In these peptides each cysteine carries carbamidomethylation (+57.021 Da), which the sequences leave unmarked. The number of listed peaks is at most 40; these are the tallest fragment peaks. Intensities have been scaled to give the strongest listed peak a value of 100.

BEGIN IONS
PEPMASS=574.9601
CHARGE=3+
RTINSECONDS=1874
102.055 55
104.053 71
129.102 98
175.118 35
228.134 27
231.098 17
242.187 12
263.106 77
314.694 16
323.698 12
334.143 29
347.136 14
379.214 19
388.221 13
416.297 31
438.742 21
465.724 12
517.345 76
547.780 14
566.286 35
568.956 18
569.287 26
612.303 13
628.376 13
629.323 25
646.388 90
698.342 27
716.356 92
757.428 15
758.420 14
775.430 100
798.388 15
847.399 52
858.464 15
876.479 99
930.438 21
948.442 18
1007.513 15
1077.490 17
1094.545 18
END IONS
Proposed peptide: KGLNSESMTEETLKR
Reliability: near certain
Molecular formula: C70H123N21O27S; Theoretical neutral mass: 1721.8618 Da; Error: -1.9 ppm; Explained intensity: 80%; Bond coverage: 9 of 14; Species: Homo sapiens; Observed mass: 1721.858 Da; Order not fixed by the main ion series: K1-S5, L13-K14
Peak labels:
mz,ion
175.118,y(1)
416.297,y(3)
517.345,y(4)
646.388,y(5)
323.698,y(5)^2+
775.430,y(6)
388.221,y(6)^2+
876.479,y(7)
438.742,y(7)^2+
1007.513,y(8)
1094.545,y(9)
547.780,y(9)^2+
612.303,y(10)^2+
629.323,b(6)
716.356,b(7)
847.399,b(8)
948.442,b(9)
1077.490,b(10)
628.376,y(5)-H2O
314.694,y(5)-H2O^2+
757.428,y(6)-H2O
379.214,y(6)-H2O^2+
858.464,y(7)-H2O
698.342,b(7)-H2O
930.438,b(9)-H2O
465.724,b(9)-H2O^2+
568.956,precursor-H2O^3+
569.287,precursor-NH3^3+
228.134,internal-LN
231.098,internal-TE
242.187,internal-LK
102.055,imm(E)
104.053,imm(M)

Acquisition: This sample is of Homo sapiens origin. Dissociation method: HCD.